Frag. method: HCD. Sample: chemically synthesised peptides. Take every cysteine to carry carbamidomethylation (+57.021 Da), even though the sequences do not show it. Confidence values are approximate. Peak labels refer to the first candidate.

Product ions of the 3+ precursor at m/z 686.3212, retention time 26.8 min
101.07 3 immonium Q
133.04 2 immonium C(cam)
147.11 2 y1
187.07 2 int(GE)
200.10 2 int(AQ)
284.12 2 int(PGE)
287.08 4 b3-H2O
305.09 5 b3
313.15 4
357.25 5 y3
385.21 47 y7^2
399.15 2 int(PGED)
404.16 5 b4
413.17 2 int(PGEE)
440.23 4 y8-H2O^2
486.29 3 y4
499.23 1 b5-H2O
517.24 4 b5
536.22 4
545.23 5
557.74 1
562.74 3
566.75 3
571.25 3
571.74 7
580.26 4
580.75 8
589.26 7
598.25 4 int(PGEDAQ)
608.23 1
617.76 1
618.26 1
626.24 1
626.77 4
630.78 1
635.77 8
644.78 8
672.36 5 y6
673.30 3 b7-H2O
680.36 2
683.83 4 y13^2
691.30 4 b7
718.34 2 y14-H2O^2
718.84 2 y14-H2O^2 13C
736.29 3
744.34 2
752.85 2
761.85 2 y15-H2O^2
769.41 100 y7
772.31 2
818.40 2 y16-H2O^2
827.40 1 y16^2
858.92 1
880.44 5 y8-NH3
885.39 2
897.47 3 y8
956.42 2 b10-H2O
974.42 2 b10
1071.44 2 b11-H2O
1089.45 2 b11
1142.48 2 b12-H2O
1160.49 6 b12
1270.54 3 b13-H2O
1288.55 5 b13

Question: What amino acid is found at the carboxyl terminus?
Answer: Lysine [K].

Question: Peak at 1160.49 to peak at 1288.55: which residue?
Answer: The difference is 128.06, which corresponds to glutamine (Q), residue mass 128.06.

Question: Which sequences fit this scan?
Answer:
1. GSCVLSSPGEDAQPGEEPIK, probability 99%